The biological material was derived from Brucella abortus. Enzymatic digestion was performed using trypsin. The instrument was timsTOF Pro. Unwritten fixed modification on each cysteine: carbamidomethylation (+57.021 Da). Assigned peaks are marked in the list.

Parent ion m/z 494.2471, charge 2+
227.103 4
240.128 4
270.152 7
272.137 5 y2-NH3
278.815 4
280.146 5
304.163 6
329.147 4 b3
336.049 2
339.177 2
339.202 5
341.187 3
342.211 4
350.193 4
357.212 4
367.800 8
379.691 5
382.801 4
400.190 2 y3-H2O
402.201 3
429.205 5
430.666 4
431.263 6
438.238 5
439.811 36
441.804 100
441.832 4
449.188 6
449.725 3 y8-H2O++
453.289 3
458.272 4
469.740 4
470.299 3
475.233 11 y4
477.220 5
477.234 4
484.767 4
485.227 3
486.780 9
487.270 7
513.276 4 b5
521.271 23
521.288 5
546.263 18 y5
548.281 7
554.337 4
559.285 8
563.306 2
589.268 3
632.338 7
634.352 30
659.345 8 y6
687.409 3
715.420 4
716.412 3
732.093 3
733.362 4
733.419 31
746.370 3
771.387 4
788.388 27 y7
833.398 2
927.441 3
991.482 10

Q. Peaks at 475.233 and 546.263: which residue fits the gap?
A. The spacing comes out at 71.030. That corresponds to alanine (A), residue mass 71.037.

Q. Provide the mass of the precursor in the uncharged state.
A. Taking the proton mass 1.00728 off the m/z and then multiplying by 2 gives 986.480 Da.

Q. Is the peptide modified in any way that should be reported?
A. No modifications to list.

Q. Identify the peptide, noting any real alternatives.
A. AQEIAGENR, confident, 99%

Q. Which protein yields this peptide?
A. Carboxyl transferase family protein (BruAb1_0019, Q57FZ3), residues 128 to 136.

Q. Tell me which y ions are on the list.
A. y4, y5, y6 and y7.

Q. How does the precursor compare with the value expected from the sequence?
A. That is an error of +1.5 ppm, since the calculated m/z is 494.2463.